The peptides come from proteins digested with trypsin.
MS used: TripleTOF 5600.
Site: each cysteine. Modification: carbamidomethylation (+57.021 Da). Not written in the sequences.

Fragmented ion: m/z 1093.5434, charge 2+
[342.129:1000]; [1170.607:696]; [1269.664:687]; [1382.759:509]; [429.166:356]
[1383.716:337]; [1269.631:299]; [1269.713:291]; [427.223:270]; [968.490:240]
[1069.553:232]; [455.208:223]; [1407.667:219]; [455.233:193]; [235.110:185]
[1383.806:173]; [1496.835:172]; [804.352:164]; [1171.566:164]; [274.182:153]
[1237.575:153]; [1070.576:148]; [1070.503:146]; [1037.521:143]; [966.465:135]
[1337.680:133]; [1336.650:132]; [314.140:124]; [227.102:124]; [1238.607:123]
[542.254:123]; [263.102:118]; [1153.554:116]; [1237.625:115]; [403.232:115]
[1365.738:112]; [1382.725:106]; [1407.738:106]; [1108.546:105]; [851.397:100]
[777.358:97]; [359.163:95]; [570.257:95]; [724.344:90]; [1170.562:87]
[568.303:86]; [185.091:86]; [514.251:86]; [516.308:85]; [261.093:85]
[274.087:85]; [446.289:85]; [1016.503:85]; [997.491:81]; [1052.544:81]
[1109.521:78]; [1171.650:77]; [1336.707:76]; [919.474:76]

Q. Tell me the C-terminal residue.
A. Residue: arginine (R).

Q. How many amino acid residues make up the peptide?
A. Peptide length = 19 residues.

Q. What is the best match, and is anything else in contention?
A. DFSPEDIIVTTSNNHIEVR
How sure: confident, 99%

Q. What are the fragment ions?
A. internal PED = 342.13, y10 = 1170.61, y11 = 1269.66, internal SPED = 429.17, y8 = 968.49, y9 = 1069.55, a2 = 235.11, b7 = 804.35, y2 = 274.18, b2 = 263.10, y10-17 = 1153.55, y3 = 403.23, y12-17 = 1365.74, y12 = 1382.73, internal PEDII = 568.30, y4 = 516.31, b9 = 1016.50, b18-18(2+) = 997.49

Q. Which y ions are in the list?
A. y2, y3, y4, y8, y9, y10, y11 and y12.

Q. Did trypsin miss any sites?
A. No missed sites.

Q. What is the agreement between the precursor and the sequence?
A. The m/z calculates to 1093.5398, so the error is +3.3 ppm.

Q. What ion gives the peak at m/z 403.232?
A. What appears at m/z 403.232 is y3, namely the last 3 residues (EVR), charge 1+.